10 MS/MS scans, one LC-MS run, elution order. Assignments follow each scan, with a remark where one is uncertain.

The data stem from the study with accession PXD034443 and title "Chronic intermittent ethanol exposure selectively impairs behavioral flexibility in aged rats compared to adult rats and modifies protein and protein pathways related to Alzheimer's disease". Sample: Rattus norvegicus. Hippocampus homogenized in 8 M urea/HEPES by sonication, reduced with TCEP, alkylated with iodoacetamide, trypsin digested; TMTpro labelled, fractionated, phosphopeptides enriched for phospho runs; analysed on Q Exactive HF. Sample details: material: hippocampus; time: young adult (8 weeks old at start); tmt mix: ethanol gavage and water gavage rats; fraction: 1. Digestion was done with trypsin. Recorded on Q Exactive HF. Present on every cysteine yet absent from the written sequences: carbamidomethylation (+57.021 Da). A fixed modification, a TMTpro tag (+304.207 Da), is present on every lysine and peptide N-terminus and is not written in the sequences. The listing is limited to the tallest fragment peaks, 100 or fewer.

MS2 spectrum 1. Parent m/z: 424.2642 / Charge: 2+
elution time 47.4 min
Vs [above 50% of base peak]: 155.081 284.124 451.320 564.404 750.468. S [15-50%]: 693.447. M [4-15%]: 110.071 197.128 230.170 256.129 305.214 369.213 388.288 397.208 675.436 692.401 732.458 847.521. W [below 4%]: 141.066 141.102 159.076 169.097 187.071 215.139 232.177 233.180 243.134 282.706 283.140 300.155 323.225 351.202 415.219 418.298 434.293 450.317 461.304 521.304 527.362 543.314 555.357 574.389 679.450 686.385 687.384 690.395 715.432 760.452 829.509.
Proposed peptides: unknown

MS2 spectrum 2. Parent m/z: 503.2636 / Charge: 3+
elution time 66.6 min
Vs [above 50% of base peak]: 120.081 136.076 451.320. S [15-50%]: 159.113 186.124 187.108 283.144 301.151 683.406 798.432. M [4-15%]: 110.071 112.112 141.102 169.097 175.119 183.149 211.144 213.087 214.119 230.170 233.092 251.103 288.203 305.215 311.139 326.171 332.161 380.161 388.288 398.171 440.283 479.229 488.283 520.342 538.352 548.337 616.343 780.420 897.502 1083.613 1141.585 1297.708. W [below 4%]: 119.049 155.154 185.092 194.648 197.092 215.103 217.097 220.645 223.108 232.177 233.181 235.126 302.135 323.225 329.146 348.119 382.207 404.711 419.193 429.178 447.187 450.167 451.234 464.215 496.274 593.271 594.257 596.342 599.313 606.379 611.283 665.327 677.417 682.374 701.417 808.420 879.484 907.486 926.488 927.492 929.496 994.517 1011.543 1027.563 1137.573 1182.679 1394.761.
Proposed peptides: unidentified

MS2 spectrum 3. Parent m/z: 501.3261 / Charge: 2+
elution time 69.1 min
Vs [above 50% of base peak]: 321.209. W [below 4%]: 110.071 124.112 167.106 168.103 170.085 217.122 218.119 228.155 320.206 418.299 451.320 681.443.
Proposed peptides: no reliable match

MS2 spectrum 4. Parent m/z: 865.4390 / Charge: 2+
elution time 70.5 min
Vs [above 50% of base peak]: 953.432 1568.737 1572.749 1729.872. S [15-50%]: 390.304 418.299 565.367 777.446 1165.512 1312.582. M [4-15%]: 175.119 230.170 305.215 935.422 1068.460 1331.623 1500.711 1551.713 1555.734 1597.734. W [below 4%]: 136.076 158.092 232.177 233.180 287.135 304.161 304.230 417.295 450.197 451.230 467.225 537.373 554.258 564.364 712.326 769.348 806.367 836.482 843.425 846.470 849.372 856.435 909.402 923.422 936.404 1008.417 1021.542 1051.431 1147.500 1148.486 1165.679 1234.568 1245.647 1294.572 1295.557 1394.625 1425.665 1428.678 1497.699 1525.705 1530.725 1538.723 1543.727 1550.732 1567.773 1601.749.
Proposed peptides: no peptide assigned

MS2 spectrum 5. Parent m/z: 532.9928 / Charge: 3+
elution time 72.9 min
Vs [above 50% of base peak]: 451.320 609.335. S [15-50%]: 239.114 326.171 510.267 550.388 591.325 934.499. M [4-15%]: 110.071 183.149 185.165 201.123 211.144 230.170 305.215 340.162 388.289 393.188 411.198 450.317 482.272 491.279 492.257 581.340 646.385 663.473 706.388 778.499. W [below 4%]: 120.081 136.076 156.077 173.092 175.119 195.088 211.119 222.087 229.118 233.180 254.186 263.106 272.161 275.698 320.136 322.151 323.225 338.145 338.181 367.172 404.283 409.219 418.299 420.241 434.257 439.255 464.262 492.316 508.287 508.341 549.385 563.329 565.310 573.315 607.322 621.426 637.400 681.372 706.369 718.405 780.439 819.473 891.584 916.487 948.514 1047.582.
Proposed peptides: unidentified

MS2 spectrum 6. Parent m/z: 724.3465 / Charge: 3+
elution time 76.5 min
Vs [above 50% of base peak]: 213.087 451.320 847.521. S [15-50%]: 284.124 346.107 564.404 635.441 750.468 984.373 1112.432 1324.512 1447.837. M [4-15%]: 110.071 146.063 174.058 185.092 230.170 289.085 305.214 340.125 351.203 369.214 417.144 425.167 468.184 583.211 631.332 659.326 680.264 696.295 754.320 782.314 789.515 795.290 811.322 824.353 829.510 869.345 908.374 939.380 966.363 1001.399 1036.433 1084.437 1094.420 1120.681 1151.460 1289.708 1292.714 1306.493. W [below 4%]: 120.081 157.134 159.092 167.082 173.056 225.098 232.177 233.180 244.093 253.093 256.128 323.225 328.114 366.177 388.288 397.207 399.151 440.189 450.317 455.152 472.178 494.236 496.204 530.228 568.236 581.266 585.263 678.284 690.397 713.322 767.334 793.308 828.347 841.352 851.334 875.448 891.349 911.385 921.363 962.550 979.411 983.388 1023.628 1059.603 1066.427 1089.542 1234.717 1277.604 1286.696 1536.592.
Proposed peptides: not identified

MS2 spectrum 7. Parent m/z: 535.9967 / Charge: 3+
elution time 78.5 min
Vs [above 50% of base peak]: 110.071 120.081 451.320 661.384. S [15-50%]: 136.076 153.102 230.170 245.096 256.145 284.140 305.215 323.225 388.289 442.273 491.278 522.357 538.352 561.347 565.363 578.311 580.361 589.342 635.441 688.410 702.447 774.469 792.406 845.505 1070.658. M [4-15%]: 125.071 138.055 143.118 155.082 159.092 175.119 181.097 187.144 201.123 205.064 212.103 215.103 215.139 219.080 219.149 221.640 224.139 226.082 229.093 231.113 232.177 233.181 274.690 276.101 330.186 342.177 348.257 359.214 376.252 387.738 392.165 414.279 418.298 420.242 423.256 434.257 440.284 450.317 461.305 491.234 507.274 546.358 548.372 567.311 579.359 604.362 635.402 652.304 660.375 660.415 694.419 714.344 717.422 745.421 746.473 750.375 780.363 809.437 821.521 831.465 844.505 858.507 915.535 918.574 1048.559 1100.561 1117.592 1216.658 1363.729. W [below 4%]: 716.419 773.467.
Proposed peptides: no peptide assigned

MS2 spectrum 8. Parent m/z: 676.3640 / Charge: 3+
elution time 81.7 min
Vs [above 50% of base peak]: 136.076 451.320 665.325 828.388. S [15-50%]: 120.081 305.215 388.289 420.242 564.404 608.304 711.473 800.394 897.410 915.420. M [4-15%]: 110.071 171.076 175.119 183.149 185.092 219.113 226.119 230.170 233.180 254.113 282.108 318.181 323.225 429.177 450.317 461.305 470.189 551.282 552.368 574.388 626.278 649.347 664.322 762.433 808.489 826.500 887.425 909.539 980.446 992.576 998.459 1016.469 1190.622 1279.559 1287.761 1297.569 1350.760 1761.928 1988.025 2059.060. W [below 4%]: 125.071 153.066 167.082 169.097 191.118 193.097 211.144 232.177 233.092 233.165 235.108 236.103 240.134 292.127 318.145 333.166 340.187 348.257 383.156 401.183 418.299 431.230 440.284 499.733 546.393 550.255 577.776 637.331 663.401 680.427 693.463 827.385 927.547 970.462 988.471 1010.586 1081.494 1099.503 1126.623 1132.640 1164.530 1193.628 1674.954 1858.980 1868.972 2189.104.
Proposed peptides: no reliable match

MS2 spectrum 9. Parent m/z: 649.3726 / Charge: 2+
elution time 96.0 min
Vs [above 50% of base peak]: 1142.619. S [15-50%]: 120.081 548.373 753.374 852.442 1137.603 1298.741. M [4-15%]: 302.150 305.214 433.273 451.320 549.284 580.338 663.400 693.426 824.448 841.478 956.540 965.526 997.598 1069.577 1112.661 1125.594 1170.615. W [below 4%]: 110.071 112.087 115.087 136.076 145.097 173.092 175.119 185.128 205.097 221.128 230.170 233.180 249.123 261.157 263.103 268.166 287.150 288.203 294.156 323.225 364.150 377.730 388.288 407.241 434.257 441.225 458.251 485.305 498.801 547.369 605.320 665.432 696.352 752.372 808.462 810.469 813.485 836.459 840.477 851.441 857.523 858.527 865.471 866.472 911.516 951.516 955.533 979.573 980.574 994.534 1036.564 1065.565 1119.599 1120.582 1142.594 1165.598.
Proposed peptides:
1. AFGLFPWR 0.30
Explained peaks: immonium R-NH3 = 112.087, immonium F = 120.081, y1 = 175.119, intact tag = 305.214, y3-NH3 = 441.225, y3 = 458.251, b3 = 580.338, y4 = 605.320, a4 = 665.432, b4 = 693.426

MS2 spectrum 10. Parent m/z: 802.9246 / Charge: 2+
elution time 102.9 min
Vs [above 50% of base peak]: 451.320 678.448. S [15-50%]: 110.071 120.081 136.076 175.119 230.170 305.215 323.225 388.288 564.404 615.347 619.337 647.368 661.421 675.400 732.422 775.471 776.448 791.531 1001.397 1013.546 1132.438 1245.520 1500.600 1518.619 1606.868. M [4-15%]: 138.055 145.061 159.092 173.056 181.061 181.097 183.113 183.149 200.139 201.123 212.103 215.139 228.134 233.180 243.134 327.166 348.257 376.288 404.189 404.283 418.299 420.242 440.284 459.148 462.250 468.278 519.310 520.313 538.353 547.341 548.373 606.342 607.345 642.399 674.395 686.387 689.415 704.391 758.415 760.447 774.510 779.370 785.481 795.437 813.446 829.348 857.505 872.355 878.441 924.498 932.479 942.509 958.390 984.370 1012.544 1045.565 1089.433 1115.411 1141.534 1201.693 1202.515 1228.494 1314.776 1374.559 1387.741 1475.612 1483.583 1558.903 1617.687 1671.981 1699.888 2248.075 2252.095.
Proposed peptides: unidentified